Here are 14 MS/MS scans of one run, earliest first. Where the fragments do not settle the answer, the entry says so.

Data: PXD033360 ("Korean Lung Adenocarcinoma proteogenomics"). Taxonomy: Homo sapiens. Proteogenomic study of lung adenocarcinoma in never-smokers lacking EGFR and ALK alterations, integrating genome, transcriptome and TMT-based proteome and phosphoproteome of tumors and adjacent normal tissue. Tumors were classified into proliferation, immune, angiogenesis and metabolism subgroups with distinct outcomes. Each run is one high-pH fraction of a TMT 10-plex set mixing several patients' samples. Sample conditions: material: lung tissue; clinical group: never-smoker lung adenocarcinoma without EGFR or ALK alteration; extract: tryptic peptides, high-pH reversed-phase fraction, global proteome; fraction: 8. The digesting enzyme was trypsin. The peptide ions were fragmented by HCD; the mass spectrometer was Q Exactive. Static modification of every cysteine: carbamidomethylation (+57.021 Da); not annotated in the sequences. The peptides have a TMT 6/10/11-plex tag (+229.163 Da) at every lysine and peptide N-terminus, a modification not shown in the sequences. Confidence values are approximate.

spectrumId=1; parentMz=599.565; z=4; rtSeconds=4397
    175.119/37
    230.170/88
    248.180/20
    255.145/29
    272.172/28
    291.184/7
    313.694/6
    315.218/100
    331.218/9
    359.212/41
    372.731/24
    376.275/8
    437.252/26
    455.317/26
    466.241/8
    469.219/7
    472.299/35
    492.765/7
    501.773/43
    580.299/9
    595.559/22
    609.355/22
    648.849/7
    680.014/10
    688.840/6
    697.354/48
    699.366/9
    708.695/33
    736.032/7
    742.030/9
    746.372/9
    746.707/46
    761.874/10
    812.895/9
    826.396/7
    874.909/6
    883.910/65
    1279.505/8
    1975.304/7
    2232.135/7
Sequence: EIHQQRQEDEEDKPR, very strong
Cleavages seen: 9 of 14
Stretches of unproven order: Q4-D9
Peak annotations:
175.119	y1 +R
272.172	y2 +P
315.218	y3^2 +K
372.731	y4^2 +D
437.252	y5^2 +E
501.773	y6^2 +E
359.212	b1 +E
472.299	b2 +I
609.355	b3 +H
697.354	b9^2
761.874	b10^2 +E
826.396	b11^2 +E
883.910	b12^2 +D
708.695	b13^3 +K
255.145	y2-NH3
492.765	y6-H2O^2
688.840	b9-NH3^2
874.909	b12-H2O^2
331.218	a1
455.317	int(KP)
230.170	intact tag

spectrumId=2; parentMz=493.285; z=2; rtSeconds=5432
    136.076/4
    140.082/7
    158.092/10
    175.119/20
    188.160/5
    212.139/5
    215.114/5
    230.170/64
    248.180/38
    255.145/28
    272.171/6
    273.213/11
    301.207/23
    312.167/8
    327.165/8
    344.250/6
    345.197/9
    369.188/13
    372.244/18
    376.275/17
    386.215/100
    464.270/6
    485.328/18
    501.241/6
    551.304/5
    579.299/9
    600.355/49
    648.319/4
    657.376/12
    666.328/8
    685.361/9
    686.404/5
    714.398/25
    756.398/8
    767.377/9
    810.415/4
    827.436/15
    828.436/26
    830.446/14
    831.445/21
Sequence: AALDGGPR, very strong
Cleavages seen: 7 of 7
Stretches of unproven order: none
Peak annotations:
175.119	y1 +R
272.171	y2 +P
386.215	y4 +GG
501.241	y5 +D
685.361	y7 +AL
301.207	b1 +A
372.244	b2 +A
485.328	b3 +L
600.355	b4 +D
657.376	b5 +G
714.398	b6 +G
158.092	y1-NH3
255.145	y2-NH3
312.167	y3-NH3
369.188	y4-NH3
273.213	a1
344.250	a2
686.404	a6
230.170	intact tag

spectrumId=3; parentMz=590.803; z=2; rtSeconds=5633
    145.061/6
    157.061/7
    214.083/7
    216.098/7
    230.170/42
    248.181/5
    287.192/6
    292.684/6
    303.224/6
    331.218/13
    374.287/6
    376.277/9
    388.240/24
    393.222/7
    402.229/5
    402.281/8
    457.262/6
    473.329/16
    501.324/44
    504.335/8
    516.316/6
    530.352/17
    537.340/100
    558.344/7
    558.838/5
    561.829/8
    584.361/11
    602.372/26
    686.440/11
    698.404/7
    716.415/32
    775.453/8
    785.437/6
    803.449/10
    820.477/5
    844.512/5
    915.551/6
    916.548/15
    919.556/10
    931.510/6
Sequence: TGLTNSQGSS, very strong
Cleavages seen: 7 of 9
Stretches of unproven order: G8-S10
Peak annotations:
331.218	b1 +T
388.240	b2 +G
501.324	b3 +L
602.372	b4 +T
716.415	b5 +N
803.449	b6 +S
931.510	b7 +Q
584.361	b4-H2O
698.404	b5-H2O
785.437	b6-H2O
303.224	a1
473.329	a3
775.453	a6
230.170	intact tag

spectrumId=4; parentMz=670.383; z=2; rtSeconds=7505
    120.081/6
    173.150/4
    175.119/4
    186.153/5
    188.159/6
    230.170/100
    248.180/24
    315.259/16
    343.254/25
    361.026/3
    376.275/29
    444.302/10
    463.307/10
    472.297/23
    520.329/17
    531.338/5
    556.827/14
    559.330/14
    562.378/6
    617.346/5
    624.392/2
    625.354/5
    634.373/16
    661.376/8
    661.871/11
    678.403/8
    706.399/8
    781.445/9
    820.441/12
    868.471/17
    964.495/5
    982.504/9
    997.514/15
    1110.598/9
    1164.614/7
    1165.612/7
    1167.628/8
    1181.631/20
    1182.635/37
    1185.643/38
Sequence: LESFNGSK, very strong
Cleavages seen: 7 of 7
Stretches of unproven order: none
Peak annotations:
376.275	y1 +K
463.307	y2 +S
520.329	y3 +G
634.373	y4 +N
781.445	y5 +F
868.471	y6 +S
997.514	y7 +E
343.254	b1 +L
472.297	b2 +E
559.330	b3 +S
706.399	b4 +F
820.441	b5 +N
964.495	b7 +GS
617.346	y4-NH3
315.259	a1
444.302	a2
531.338	a3
678.403	a4
661.376	parent-H2O^2
661.871	parent-NH3^2
120.081	immonium F
230.170	intact tag

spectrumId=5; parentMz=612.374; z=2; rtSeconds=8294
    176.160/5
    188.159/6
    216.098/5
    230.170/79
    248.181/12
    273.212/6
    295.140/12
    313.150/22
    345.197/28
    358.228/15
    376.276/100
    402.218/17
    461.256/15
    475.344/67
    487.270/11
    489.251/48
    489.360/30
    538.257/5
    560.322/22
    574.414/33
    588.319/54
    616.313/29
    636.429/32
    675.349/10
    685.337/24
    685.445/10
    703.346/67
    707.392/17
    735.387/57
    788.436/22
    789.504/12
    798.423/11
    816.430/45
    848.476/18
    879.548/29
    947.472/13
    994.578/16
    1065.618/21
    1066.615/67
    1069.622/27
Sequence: DGSVFLK, strong; or DGSVFIK, very weak
The I/L forms fit the peaks equally well.
Cleavages seen: 6 of 6
Stretches of unproven order: none
Peak annotations, taking the likeliest candidate:
376.276	y1 +K
489.360	y2 +L
636.429	y3 +F
879.548	y6 +GSV
345.197	b1 +D
402.218	b2 +G
489.251	b3 +S
588.319	b4 +V
735.387	b5 +F
848.476	b6 +L
461.256	a3
560.322	a4
707.392	a5
230.170	intact tag

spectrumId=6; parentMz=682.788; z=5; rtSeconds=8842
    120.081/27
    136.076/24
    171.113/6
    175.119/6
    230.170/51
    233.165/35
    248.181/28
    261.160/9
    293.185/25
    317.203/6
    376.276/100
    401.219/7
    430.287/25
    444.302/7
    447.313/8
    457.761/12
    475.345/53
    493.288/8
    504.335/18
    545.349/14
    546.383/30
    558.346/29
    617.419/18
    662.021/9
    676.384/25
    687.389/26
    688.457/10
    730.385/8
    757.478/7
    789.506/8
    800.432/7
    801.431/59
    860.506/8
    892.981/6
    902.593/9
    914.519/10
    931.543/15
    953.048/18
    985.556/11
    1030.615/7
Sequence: SLQENIAYGLTQKPTM(ox)EEITAAAVK, strong
Cleavages seen: 15 of 24
Stretches of unproven order: Y8-K13, P14-E18
Peak annotations:
376.276	y1 +K
475.345	y2 +V
546.383	y3 +A
617.419	y4 +A
688.457	y5 +A
789.506	y6 +T
902.593	y7 +I
317.203	b1 +S
430.287	b2 +L
558.346	b3 +Q
687.389	b4 +E
801.431	b5 +N
914.519	b6 +I
985.556	b7 +A
953.048	b13^2
171.113	int(GL)
136.076	immonium Y
230.170	intact tag

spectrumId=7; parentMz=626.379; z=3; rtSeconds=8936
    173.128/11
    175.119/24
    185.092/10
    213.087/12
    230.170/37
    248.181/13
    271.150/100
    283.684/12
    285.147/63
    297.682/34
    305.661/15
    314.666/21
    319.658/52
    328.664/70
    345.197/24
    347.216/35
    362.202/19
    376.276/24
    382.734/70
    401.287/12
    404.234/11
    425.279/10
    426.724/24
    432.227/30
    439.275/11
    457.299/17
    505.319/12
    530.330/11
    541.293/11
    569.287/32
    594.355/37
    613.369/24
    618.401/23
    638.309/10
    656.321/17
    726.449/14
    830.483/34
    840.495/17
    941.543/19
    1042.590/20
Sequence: LNHVAIAVPDLEK, very strong
Cleavages seen: 9 of 12
Stretches of unproven order: L1-N2, A7-V8, P9-D10
Peak annotations:
376.276	y1 +K
505.319	y2 +E
618.401	y3 +L
830.483	y5 +PD
457.299	b2 +LN
594.355	b3 +H
297.682	b3^2
347.216	b4^2 +V
382.734	b5^2 +A
439.275	b6^2 +I
230.170	intact tag
Probably mixed in: DSHSLTTNIM(ox)EILR, charge 3, m/z 625.67; its peaks: y1 175.119, y3 401.287, b2 432.227, y4 530.330, b3 569.287, b4 656.321

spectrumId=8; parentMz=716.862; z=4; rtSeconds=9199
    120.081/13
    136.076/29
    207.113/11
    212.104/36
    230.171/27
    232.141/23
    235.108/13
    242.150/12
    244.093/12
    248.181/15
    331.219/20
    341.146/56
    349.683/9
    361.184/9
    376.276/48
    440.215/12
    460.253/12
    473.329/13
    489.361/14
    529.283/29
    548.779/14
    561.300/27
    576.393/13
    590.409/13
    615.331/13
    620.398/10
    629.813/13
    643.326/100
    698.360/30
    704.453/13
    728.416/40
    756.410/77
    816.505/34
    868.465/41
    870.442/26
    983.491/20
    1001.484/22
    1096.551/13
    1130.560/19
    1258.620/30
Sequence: M(ox)SENIPNEVYALGAFDGLHTVEGR, strong
Cleavages seen: 9 of 23
Stretches of unproven order: M1-L12, G13-A14, G17-L18, G23-R24
Peak annotations:
232.141	y2 +GR
361.184	y3 +E
460.253	y4 +V
561.300	y5 +T
698.360	y6 +H
349.683	y6^2
868.465	y8 +GL
983.491	y9 +D
1130.560	y10 +F
1258.620	y12 +GA
629.813	y12^2
529.283	b3-CH4SO
643.326	b4-CH4SO
756.410	b5-CH4SO
1096.551	b8-CH4SO
242.150	int(ALG)
341.146	int(PNE)
440.215	int(PNEV)
120.081	immonium F
136.076	immonium Y
230.171	intact tag

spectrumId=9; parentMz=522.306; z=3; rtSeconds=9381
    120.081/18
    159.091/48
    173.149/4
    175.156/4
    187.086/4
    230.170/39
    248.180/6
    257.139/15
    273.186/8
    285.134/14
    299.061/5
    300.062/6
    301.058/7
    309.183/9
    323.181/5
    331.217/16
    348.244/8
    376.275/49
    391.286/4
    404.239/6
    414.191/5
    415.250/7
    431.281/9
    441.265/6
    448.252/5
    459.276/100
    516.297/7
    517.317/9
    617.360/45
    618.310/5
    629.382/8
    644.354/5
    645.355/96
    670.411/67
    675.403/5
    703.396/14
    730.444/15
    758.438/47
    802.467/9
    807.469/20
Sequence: TQWIHFFK, very strong
Cleavages seen: 6 of 7
Stretches of unproven order: none
Peak annotations:
376.275	y1 +K
670.411	y3 +FF
807.469	y4 +H
404.239	y4^2
331.217	b1 +T
459.276	b2 +Q
645.355	b3 +W
758.438	b4 +I
448.252	b5^2 +H
441.265	b2-H2O
431.281	a2
617.360	a3
730.444	a4
516.297	parent-H2O^3
257.139	int(HF-CO)
285.134	int(HF)
120.081	immonium F
159.091	immonium W
230.170	intact tag

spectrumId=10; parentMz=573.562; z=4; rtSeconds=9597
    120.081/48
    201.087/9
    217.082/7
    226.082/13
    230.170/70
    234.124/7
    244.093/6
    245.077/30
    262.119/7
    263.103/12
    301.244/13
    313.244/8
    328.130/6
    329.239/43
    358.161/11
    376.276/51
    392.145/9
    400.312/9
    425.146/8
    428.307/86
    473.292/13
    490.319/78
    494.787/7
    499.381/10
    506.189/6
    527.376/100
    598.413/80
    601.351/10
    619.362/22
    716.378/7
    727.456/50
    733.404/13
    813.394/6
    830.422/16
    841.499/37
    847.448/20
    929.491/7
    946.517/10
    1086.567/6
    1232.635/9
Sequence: VVVAENFDEIVNNENK, very strong
Cleavages seen: 13 of 15
Stretches of unproven order: F7-E9
Peak annotations:
376.276	y1 +K
490.319	y2 +N
619.362	y3 +E
733.404	y4 +N
847.448	y5 +N
946.517	y6 +V
329.239	b1 +V
428.307	b2 +V
527.376	b3 +V
598.413	b4 +A
727.456	b5 +E
841.499	b6 +N
1232.635	b9 +FDE
473.292	y2-NH3
601.351	y3-H2O
716.378	y4-NH3
830.422	y5-NH3
929.491	y6-NH3
1086.567	b8-NH3
301.244	a1
400.312	a2
499.381	a3
201.087	int(AE)
217.082	int(DE-CO)
226.082	int(EN-H2O)
234.124	int(NF-CO)
244.093	int(EN)
245.077	int(DE)
262.119	int(NF)
263.103	int(FD)
358.161	int(DEI)
392.145	int(FDE)
506.189	int(ENFD)
120.081	immonium F
230.170	intact tag

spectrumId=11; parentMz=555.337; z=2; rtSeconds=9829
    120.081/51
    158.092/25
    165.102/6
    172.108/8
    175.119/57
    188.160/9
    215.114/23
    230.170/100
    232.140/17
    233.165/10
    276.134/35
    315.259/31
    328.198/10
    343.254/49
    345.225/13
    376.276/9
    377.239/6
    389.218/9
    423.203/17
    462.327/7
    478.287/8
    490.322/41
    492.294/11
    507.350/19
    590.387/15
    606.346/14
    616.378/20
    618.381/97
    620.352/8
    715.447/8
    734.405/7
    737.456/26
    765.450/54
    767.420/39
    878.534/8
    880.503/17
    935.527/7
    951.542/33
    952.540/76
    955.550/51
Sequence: LFQFIGR, very strong
Cleavages seen: 6 of 6
Stretches of unproven order: none
Peak annotations:
175.119	y1 +R
232.140	y2 +G
345.225	y3 +I
492.294	y4 +F
620.352	y5 +Q
767.420	y6 +F
343.254	b1 +L
490.322	b2 +F
618.381	b3 +Q
765.450	b4 +F
878.534	b5 +I
158.092	y1-NH3
215.114	y2-NH3
328.198	y3-NH3
315.259	a1
462.327	a2
590.387	a3
737.456	a4
276.134	int(FQ)
389.218	int(QFI)
423.203	int(FQF)
120.081	immonium F
230.170	intact tag

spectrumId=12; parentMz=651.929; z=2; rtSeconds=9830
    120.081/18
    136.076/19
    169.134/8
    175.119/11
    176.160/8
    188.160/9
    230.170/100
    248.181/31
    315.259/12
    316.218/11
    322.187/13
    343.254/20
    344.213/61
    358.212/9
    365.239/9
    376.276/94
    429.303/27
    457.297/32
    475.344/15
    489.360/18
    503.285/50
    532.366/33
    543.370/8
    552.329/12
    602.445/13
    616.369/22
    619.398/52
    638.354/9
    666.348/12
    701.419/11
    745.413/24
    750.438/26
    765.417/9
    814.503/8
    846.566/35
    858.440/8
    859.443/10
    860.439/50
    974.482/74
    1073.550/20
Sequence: NLPFLIK, very weak; or NLPFILK, very weak; or NLPFLLK, very weak
The I/L forms fit the peaks equally well.
Peak annotations, taking the likeliest candidate:
376.276	y1 +K
489.360	y2 +I
602.445	y3 +L
846.566	y5 +PF
344.213	b1 +N
457.297	b2 +L
701.419	b4 +PF
814.503	b5 +L
316.218	a1
429.303	a2
358.212	int(LPF)
120.081	immonium F
230.170	intact tag

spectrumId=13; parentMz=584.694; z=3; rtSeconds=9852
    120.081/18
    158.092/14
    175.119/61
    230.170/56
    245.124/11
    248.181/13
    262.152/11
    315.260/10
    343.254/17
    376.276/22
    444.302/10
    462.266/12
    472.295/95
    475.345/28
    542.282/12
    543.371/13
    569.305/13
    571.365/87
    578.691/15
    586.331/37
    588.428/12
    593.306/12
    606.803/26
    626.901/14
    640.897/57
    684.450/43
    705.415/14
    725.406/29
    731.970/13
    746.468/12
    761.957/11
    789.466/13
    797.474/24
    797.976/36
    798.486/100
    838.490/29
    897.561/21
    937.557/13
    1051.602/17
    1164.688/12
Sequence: LEVLNVLRNPLSR, very strong
Cleavages seen: 10 of 12
Stretches of unproven order: L7-R8, P10-L11
Peak annotations:
175.119	y1 +R
262.152	y2 +S
586.331	y5 +NPL
705.415	y12^2
343.254	b1 +L
472.295	b2 +E
571.365	b3 +V
684.450	b4 +L
798.486	b5 +N
897.561	b6 +V
640.897	b9^2 +LRN
158.092	y1-NH3
245.124	y2-NH3
569.305	y5-NH3
725.406	y6-NH3
838.490	y7-NH3
937.557	y8-NH3
1051.602	y9-NH3
1164.688	y10-NH3
315.260	a1
444.302	a2
543.371	a3
578.691	parent-H2O^3
230.170	intact tag

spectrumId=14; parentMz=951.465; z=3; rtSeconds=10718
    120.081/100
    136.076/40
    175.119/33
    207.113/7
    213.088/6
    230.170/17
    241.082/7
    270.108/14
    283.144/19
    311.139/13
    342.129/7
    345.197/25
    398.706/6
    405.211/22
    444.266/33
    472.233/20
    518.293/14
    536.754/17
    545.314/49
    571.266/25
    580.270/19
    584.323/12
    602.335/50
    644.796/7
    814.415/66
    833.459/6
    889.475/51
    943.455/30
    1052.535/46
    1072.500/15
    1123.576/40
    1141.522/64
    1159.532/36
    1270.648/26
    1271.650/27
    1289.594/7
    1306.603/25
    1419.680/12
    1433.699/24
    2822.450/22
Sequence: DVTGPDEESFLYFAYGSNLLTER, very strong
Cleavages seen: 17 of 22
Stretches of unproven order: P5-D6, G16-L19, T21-E22
Peak annotations:
175.119	y1 +R
405.211	y3 +TE
518.293	y4 +L
889.475	y8
1052.535	y9 +Y
1123.576	y10 +A
1270.648	y11 +F
1433.699	y12 +Y
345.197	b1 +D
444.266	b2 +V
545.314	b3 +T
602.335	b4 +G
814.415	b6 +PD
943.455	b7 +E
1072.500	b8 +E
1159.532	b9 +S
1306.603	b10 +F
1419.680	b11 +L
584.323	b4-H2O
1141.522	b9-H2O
213.088	int(PD)
270.108	int(GPD)
283.144	int(YF-CO)
311.139	int(YF)
342.129	int(PDE)
120.081	immonium F
136.076	immonium Y
230.170	intact tag
1271.650	y11 isotope